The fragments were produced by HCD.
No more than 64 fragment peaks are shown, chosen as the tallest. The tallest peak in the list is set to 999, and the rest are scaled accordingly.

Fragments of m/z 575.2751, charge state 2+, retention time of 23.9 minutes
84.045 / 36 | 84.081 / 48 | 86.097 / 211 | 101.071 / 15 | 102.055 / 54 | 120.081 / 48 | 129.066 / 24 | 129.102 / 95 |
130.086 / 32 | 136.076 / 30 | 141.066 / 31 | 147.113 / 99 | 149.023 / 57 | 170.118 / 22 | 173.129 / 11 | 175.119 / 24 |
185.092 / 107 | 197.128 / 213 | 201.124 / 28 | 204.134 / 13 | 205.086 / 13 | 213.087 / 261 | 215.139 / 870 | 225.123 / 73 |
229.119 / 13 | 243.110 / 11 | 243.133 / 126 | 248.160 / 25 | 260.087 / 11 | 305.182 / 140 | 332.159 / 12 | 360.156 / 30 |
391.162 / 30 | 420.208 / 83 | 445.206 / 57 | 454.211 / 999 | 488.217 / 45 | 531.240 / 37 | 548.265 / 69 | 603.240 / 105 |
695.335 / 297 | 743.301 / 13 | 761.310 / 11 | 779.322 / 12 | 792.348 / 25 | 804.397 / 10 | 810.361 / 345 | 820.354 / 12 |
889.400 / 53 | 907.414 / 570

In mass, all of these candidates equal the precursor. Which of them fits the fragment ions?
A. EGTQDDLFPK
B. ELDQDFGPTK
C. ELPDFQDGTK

Option C, ELPDFQDGTK.

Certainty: 99%
Peak identities: Imm-E-H2O at 84.045; Imm-K-NH3 at 84.081; Imm-L/I at 86.097; Imm-Q at 101.071; a1 at 102.055; Imm-F at 120.081; y1-H2O at 129.102; y1-NH3 at 130.086; y1 at 147.113; int. PD-CO at 185.092; int. PD at 213.087; a2 at 215.139; b2-H2O at 225.123; b2 at 243.133; y2 at 248.160; y3 at 305.182; int. PDF at 360.156; int. DFQ at 391.162; y4 at 420.208; y8-H2O^2 at 445.206; y8^2 at 454.211; y5-NH3 at 531.240; y5 at 548.265; int. PDFQD at 603.240; y6 at 695.335; y7-H2O at 792.348; y7 at 810.361; y8-H2O at 889.400; y8 at 907.414